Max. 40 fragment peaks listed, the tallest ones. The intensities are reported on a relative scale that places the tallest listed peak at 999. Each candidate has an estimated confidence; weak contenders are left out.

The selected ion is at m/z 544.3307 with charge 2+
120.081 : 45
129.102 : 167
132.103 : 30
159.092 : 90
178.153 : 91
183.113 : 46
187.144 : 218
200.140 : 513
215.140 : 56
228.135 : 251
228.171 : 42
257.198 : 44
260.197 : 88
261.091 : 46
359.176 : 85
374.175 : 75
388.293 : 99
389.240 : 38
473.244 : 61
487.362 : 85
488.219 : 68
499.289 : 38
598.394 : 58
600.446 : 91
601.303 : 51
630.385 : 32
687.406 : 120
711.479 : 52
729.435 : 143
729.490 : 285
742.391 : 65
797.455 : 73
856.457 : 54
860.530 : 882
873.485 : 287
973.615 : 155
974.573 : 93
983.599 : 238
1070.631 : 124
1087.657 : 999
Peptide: NLMEIVKKL [firm, 99%]
Modified residues: none
Molecular formula: C49H90N12O13S
Calculated mass: 1086.6471 Da
Error: -0.2 ppm
Matched intensity: 66%
Bond coverage: 8 of 8
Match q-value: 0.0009
Taxon: Homo sapiens
Order not fixed by the main ion series: none
Peak identities: 132.103: y1, 260.197: y2, 388.293: y3, 487.362: y4, 600.446: y5, 729.490: y6, 860.530: y7, 973.615: y8, 228.135: b2, 359.176: b3, 488.219: b4, 601.303: b5, 711.479: y6-H2O, 200.140: a2, 1087.657: precursor, 228.171: internal-VK, 257.198: internal-KK, 261.091: internal-ME, 374.175: internal-LME, 473.244: internal-MEIV

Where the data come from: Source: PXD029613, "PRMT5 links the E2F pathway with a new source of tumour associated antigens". Sample organism: Homo sapiens. The sample: strain: HCT116; material: colon cancer cells. Digestion enzyme: none used. Note that the instrument was Orbitrap Fusion Lumos.